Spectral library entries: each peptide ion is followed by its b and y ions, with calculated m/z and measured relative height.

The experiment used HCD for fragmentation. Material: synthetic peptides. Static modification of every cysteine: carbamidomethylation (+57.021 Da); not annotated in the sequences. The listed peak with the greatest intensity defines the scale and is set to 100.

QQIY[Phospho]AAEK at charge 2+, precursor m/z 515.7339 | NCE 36
147.113	48	y1+
257.124	8	b2+
276.155	29	y2+
347.193	35	y3+
387.675	13	y6++
418.230	51	y4+
661.259	100	y5+
774.343	53	y6+
884.355	3	b7+

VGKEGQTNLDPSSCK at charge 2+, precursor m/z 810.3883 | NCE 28
147.113	3	y1+
285.192	7	b3+
307.143	7	y2+
394.175	7	y3+
414.235	10	b4+
578.260	100	y5+
599.315	7	b6+
693.287	10	y6+
732.343	10	y13++
760.854	17	y14++
806.371	3	y7+
920.414	7	y8+
927.489	10	b9+
1021.462	17	y9+
1042.516	63	b10+
1206.542	17	y11+
1335.584	10	y12+

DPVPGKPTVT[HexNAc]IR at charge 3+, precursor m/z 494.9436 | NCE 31
175.119	5	y1+
213.087	71	b2+
288.203	3	y2+
312.155	38	b3+
409.208	2	b4+
445.253	3	y6++
509.301	6	y7++
537.811	3	y8++
586.338	60	y9++
592.330	3	y3+
635.872	8	y10++
691.398	3	y4+
792.446	4	y5+
889.499	100	y6+
891.493	7	b9+
1074.615	3	y8+

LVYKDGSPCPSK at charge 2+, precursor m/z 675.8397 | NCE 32
147.113	18	y1+
213.160	42	b2+
234.145	13	y2+
331.198	72	y3+
488.232	34	y9++
491.228	7	y4+
569.763	37	y10++
588.281	47	y5+
619.298	7	y11++
675.313	26	y6+
732.334	35	y7+
763.398	8	b7+
847.361	100	y8+
975.456	46	y9+
1138.520	48	y10+

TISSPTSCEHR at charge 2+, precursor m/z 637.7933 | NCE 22
175.119	3	y1+
215.139	34	b2+
302.171	11	b3+
312.178	5	y2+
389.203	7	b4+
443.695	18	y7++
487.211	18	y8++
530.727	100	y9++
587.269	7	y10++
601.251	3	y4+
688.283	3	y5+
789.331	3	y6+
886.384	46	y7+
973.416	11	y8+
1060.448	68	y9+
1100.468	3	b10+

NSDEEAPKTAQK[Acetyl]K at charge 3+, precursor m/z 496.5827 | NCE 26
147.113	4	y1+
202.082	20	b2+
317.218	3	y2+
373.232	2	y6++
421.758	35	y7++
457.277	32	y8++
516.314	3	y4+
521.798	33	y9++
586.320	45	y10++
617.362	10	y5+
643.833	100	y11++
687.349	78	y12++
842.509	10	y7+

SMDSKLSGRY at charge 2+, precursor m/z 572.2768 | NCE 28
182.081	37	y1+
219.080	23	b2+
334.107	27	b3+
362.211	8	y6++
395.204	11	y3+
405.727	41	y7++
421.139	13	b4+
463.241	55	y8++
481.740	19	b9++
482.236	100	y4+
528.761	23	y9++
549.234	12	b5+
595.320	91	y5+
662.318	15	b6+
723.415	22	y6+
749.350	6	b7+
810.447	35	y7+
925.474	60	y8+

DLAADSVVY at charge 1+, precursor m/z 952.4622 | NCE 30
229.118	66	b2+
281.150	10	y2+
300.155	100	b3+
371.193	67	b4+
486.219	31	b5+
573.251	39	b6+
672.320	12	b7+

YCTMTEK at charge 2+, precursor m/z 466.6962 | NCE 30
147.113	16	y1+
276.155	10	y2+
324.101	18	b2+
377.203	29	y3+
385.165	6	y6++
508.244	18	y4+
609.291	100	y5+
769.322	78	y6+

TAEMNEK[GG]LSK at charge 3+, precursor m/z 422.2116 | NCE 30
147.113	60	y1+
173.092	100	b2+
234.145	90	y2+
302.135	32	b3+
347.229	62	y3+
416.730	4	y6++
433.175	6	b4+
482.250	12	y7++
582.290	6	y9++
589.367	36	y4+
718.409	29	y5+
832.452	44	y6+
963.493	25	y7+

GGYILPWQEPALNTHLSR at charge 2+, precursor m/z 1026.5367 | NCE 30
175.119	3	y1+
262.151	6	y2+
278.114	57	b3+
375.235	2	y3+
391.198	82	b4+
504.282	16	b5+
512.294	5	y4+
601.334	2	b6+
613.342	5	y5+
633.333	2	y11++
726.373	6	y12++
727.385	9	y6+
774.900	90	y13++
787.414	2	b7+
831.442	23	y14++
840.469	4	y7+
911.506	2	y8+
1008.559	83	y9+
1044.515	6	b9+
1137.601	32	y10+
1265.660	21	y11+
1451.739	6	y12+
1548.792	100	y13+
1661.876	7	y14+

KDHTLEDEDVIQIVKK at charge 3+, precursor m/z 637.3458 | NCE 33
147.113	32	y1+
241.622	1	b4++
244.129	8	b2+
275.208	59	y2+
298.164	4	b5++
308.213	2	y5++
362.685	10	b6++
364.755	16	y6++
374.276	34	y3+
381.188	14	b3+
414.289	8	y7++
420.198	35	b7++
471.803	7	y8++
482.236	10	b4+
484.720	16	b8++
487.360	43	y4+
536.324	4	y9++
542.233	100	b9++
591.767	28	b10++
593.838	3	y10++
595.320	17	b5+
615.419	69	y5+
648.309	7	b11++
658.359	4	y11++
712.339	12	b12++
714.901	3	y12++
724.362	15	b6+
728.503	79	y6+
765.425	3	y13++
768.881	3	b13++
827.571	19	y7+
833.954	6	y14++
839.389	17	b7+
882.462	2	b15++
891.468	6	y15++
942.598	19	y8+
968.432	8	b8+
1071.641	4	y9+
1083.459	52	b9+
1182.527	28	b10+
1186.668	5	y10+
1295.611	6	b11+
1315.710	3	y11+

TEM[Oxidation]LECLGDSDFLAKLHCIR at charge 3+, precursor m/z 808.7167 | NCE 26
175.119	17	y1+
231.098	25	b2+
378.133	42	b3+
491.217	25	b4+
585.293	17	y4+
620.260	17	b5+
737.877	17	y12++
766.388	83	y13++
822.930	50	y14++
902.945	100	y15++
967.467	92	y16++
1024.009	67	y17++
1097.526	33	y18++

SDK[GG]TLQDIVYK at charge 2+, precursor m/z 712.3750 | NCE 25
147.113	39	y1+
310.176	48	y2+
409.245	37	y3+
445.204	46	b3+
522.329	12	y4+
546.252	21	b4+
611.346	70	y9++
637.356	27	y5+
659.336	18	b5+
668.859	18	y10++
765.414	41	y6+
787.394	10	b6+
878.498	61	y7+
979.546	100	y8+
1015.505	22	b8+
1114.574	32	b9+